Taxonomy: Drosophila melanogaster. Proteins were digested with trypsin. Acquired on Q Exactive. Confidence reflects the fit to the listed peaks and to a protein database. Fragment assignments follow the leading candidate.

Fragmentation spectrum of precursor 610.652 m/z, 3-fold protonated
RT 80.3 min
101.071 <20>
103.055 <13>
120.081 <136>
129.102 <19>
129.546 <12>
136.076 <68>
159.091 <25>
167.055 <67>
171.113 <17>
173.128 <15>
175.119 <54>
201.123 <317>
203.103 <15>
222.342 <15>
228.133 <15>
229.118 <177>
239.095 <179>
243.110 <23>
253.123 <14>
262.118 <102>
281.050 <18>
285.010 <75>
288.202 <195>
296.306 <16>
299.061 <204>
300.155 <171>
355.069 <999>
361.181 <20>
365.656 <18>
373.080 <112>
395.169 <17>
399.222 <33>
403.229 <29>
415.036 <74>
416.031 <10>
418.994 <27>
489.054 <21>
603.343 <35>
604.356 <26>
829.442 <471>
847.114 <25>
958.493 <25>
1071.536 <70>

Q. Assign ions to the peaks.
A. 829.442 y7; 201.123 a2; 288.202 y2; 229.118 b2; 300.155 b3; 120.081 immonium F; 262.118 int. FN; 1071.536 y9; 175.119 y1; 603.343 y5; 399.222 b4; 403.229 y3; 243.110 int. NQ; 101.071 immonium Q; 171.113 int. AV

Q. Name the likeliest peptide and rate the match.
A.
- DLAVFNVNQPESIDLR (confidence 99%)

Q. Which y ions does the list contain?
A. y1, y2, y3, y5, y7 and y9.